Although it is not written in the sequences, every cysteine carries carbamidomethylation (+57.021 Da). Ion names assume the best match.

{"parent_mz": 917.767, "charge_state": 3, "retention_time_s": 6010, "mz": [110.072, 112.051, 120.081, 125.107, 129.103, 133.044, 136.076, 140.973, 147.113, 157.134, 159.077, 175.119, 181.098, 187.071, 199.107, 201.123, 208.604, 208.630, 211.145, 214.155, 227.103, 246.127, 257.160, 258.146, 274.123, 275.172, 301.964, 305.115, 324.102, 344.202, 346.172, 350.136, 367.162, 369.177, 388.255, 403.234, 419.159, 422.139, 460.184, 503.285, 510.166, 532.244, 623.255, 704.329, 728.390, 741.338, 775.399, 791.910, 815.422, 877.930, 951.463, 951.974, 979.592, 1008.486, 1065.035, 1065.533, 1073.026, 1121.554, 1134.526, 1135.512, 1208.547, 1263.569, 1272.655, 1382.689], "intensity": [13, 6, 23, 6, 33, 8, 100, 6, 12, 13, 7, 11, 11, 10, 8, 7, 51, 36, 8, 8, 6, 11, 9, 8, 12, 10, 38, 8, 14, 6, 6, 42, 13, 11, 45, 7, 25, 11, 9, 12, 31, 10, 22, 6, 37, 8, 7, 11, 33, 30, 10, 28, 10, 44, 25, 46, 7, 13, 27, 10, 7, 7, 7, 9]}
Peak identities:
- 147.113: y1 +K
- 275.172: y2 +Q
- 388.255: y3 +I
- 503.285: y4 +N(deam)
- 728.390: y7 +PAG
- 815.422: y8 +S
- 1382.689: y13
- 791.910: y15^2 +SI
- 877.930: y17^2 +GD
- 951.463: y18^2 +F
- 1008.486: y19^2 +N
- 1065.035: y20^2 +L
- 1121.554: y21^2 +L
- 187.071: b2 +DA
- 350.136: b3 +Y
- 510.166: b4 +C
- 623.255: b5 +L
- 129.103: y1-H2O
- 257.160: y2-H2O
- 258.146: y2-NH3
- 159.077: a2
- 201.123: int. SI
- 246.127: int. CL-CO
- 274.123: int. CL
- 324.102: int. YC
- 110.072: imm. H
- 120.081: imm. F
- 133.044: imm. C(cam)
- 136.076: imm. Y
- 1065.533: y20^2 13C
Proposed peptide: DAYCLLNFGDSITTDHISPAGN(deam)IQK [very high, 98%]
PTMs: deamidation on N22; Formula: C119H183N31O42S; Calculated monoisotopic mass: 2750.2858 Da; Intensity explained: 61%; Bonds covered: 15 of 24; Observed mass: 2750.279 Da; Residues the ladder does not order: D1-A2, G9-D10, S11-I12, T13-I17, P19-G21

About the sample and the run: The sample originates from Arabidopsis thaliana. Experimental condition: strain: Columbia-0; genotype: wild type. Peptides were produced with trypsin as the protease. Fragmentation by HCD; spectra measured on Q Exactive HF.